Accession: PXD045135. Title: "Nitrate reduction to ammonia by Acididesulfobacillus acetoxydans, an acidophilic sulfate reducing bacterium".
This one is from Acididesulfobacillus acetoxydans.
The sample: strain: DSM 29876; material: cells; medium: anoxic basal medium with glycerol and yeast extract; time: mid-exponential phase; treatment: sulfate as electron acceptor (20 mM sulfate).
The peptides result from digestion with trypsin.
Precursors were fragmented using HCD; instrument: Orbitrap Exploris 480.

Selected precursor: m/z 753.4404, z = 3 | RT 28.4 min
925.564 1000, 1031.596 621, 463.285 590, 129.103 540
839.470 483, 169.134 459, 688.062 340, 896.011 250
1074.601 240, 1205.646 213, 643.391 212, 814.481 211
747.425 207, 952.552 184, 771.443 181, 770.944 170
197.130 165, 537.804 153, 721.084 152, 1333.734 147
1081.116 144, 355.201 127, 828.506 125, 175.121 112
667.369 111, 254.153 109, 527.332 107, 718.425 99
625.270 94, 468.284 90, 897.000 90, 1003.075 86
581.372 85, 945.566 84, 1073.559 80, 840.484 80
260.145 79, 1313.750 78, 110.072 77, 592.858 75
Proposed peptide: PVGTLLHNIEMKPGKGAQLVR (confidence 0.99)
Calculated mass: 2257.2729 Da
Bond coverage: 14 of 20
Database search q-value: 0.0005
Source protein: Large ribosomal subunit protein uL2 (rplB, A0A8S0WLR4)
Residues: 136-156
Taxon: Acididesulfobacillus acetoxydans
Measured neutral mass: 2257.299 Da
Peptide ends: one end was not made by the enzyme
Residues the ladder does not order: N8-I9, G14-K15, G16-V20
Peak labels: y9 (925.564), y19^2+ (1031.596), y9^2+ (463.285), y15^2+ (839.470), a2 (169.134), y19^3+ (688.062), y16^2+ (896.011), b10 (1074.601), b11 (1205.646), y6 (643.391), prec-H2O^3+ (747.425), y17^2+ (952.552), y14^2+ isotope (771.443), y14^2+ (770.944), b2 (197.130), b10^2+ (537.804), y20^3+ (721.084), b12 (1333.734), y20^2+ (1081.116), b4 (355.201), y8 (828.506), y1 (175.121), b12^2+ (667.369), b3 (254.153), y10^2+ (527.332), b7 (718.425), b5 (468.284), y18^2+ (1003.075), b6 (581.372), b9 (945.566), int(MK) (260.145), y12 (1313.750), imm. H (110.072), y11^2+ (592.858)